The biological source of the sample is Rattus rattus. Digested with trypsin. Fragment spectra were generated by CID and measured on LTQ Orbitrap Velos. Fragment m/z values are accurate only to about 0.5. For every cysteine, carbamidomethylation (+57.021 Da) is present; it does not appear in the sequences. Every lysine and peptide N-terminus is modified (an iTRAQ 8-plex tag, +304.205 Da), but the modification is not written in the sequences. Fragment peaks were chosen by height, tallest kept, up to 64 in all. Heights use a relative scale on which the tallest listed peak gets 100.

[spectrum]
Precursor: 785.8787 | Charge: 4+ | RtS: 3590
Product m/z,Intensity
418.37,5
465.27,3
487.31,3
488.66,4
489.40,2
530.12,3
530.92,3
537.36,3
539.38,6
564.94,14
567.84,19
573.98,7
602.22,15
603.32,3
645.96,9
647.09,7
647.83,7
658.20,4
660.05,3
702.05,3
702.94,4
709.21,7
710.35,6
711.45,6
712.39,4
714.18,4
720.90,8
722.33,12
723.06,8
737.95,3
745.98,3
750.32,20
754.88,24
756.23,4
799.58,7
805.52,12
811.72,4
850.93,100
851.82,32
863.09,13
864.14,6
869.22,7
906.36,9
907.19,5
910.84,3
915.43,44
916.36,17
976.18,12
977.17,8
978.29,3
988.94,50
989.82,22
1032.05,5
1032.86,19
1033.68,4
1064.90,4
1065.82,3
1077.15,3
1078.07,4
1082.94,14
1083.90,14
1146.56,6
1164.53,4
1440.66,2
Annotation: no ion series assigned
Potential peptides: none found